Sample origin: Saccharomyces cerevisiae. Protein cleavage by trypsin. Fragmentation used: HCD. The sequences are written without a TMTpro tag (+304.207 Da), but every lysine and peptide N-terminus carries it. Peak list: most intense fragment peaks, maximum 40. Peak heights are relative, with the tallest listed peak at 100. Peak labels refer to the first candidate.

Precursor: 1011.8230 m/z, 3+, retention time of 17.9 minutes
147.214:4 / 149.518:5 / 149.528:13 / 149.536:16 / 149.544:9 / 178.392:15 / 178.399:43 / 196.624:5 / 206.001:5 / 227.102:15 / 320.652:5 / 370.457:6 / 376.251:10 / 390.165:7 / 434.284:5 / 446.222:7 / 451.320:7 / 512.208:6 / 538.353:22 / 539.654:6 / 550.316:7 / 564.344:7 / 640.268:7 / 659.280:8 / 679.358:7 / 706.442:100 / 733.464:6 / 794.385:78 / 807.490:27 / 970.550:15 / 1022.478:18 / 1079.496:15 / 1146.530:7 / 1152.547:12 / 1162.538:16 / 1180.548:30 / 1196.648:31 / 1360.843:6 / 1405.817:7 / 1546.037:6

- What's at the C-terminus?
  The residue is lysine (K).

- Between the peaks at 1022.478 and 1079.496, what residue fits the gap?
  Spacing 57.018 -> glycine (G), residue mass 57.021.

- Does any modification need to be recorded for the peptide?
  No, nothing to report.

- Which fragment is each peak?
  y1+ +K = 451.32; y2+ +S = 538.35; y4+ +PA = 706.44; y5+ +T = 807.49; y6+ +Y = 970.55; y8+ +PE = 1196.65; b1+ +A = 376.25; b3+ +SS = 550.32; b4+ +E = 679.36; b5+ +D = 794.39; b7+ +PM = 1022.48; b8+ +G = 1079.50; b9+ +T = 1180.55; b9-H2O+ = 1162.54; a9+ = 1152.55; internal-PE = 227.10; internal-PEY = 390.17

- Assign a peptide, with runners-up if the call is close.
  ASSEDPMGTPSSNGNTPEYTPASK (0.99)

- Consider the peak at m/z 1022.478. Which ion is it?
  The ion at m/z 1022.478 is b7+, corresponding to the first 7 residues (ASSEDPM), charge 1+.

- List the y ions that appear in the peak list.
  y1, y2, y4, y5, y6 and y8.

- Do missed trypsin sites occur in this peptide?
  It has none.

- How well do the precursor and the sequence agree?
  Error in ppm: -1.9 (calculated m/z 1011.8249).